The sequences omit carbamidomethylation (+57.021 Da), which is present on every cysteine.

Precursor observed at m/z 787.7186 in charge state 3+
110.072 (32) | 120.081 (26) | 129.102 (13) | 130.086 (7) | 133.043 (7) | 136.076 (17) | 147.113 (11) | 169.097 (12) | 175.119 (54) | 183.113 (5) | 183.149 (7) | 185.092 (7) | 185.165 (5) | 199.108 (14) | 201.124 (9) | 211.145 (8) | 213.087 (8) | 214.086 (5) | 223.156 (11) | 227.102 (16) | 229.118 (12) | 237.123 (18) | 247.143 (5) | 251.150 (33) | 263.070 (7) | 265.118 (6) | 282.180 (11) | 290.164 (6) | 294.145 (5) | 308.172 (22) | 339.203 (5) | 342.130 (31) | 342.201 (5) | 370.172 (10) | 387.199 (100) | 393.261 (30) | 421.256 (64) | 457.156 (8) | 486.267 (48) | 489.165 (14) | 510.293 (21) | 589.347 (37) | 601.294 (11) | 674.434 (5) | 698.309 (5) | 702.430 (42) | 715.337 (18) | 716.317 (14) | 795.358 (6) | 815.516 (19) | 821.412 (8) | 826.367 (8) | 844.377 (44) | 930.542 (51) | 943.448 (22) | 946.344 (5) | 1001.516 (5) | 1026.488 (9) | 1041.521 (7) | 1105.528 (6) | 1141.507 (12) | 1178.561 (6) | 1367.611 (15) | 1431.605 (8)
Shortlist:
* HLGIPALLDPEDM[Oxidation]VENDVPDR | 99%
Mods: oxidation on M13; Precursor mass error: +0.9 ppm; Intensity explained: 83%; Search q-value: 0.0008
Ion assignments:
  175.12 y1
  387.20 y3
  486.27 y4
  601.29 y5
  715.34 y6
  844.38 y7
  943.45 y8
  1431.61 y12
  251.15 b2
  308.17 b3
  421.26 b4
  589.35 b6
  702.43 b7
  815.52 b8
  930.54 b9
  370.17 y3-NH3
  698.31 y6-NH3
  826.37 y7-H2O
  1026.49 y9-CH4SO
  1141.51 y10-CH4SO
  1367.61 y12-CH4SO
  290.16 b3-H2O
  223.16 a2
  393.26 a4
  674.43 a7
  169.10 int(PA)
  183.15 int(IP-CO)
  185.09 int(DP-CO)
  199.11 int(PE-CO)
  201.12 int(LD-CO)
  211.15 int(IP)
  213.09 int(DP)
  227.10 int(PE)
  229.12 int(LD)
  263.07 int(DM[Oxidation])
  282.18 int(IPA)
  339.20 int(GIPA)
  342.13 int(DPE)
  342.20 int(LLD)
  457.16 int(DPED)
  489.17 int(PEDM[Oxidation])
  510.29 int(PALLD)
  110.07 Imm-H

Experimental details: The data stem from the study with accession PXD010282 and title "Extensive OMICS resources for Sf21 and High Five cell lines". Organisms in this study: Spodoptera frugiperda and Trichoplusia ni. Conditions of this sample: strain: Sf21; material: cells; extract: tryptic peptides, high pH reversed-phase prefractionated; method: MaxQuant Andromeda peak list, HCD FTMS. Proteins were subjected to digestion with trypsin. Note that fragments of known charge are reported as if singly charged.